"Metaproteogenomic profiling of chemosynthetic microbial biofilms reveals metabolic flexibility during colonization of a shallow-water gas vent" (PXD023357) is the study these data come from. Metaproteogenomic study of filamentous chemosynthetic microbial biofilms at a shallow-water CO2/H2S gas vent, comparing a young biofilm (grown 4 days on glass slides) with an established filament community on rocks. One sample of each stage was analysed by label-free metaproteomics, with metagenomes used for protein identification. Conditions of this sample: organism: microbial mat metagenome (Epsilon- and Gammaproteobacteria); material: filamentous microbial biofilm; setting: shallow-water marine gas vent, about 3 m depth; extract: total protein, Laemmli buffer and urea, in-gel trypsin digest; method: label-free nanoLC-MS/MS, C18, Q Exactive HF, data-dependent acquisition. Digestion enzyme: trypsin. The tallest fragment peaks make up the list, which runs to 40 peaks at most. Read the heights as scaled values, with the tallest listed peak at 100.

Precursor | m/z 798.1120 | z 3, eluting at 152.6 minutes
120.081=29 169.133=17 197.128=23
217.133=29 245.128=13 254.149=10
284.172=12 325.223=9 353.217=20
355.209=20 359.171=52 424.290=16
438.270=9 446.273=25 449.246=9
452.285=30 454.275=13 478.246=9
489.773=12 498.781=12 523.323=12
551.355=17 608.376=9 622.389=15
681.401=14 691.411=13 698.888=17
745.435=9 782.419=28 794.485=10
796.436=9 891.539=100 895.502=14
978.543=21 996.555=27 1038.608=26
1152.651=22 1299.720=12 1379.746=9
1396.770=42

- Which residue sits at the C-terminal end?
  Lysine, i.e. K.

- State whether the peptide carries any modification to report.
  Yes, modified as follows: carbamidomethylation on C8.

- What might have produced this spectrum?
  VPVGVVAC[Carbamidomethyl]ITPFNFPLNLVAHK
Match probability: 0.85
Not ruled out: PVVGVVAC[Carbamidomethyl]ITPFNFPLNLVAHK (prob. 0.10)
The peaks leave doubt about the order of one residue pair.

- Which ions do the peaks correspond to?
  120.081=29[immonium F] 169.133=17[a2+] 197.128=23[b2+]
217.133=29[internal PF-CO] 245.128=13[internal PF] 254.149=10[internal PVG]
284.172=12[y2+] 325.223=9[a4+] 353.217=20[b4+]
355.209=20[y3+] 359.171=52[internal PFN] 424.290=16[a5+]
438.270=9[internal PLNL] 446.273=25[y8++] 449.246=9[?]
452.285=30[b5+] 454.275=13[y4+] 478.246=9[?]
489.773=12[?] 498.781=12[?] 523.323=12[internal PVGVVA]
551.355=17[b6+] 608.376=9[internal PLNLVA] 622.389=15[b7+]
681.401=14[y6+] 691.411=13[?] 698.888=17[y12++]
745.435=9[?] 782.419=28[b8+] 794.485=10[y7+]
796.436=9[?] 891.539=100[y8+] 895.502=14[b9+]
978.543=21[b10-H2O+] 996.555=27[b10+] 1038.608=26[y9+]
1152.651=22[y10+] 1299.720=12[y11+] 1379.746=9[y12-NH3+]
1396.770=42[y12+]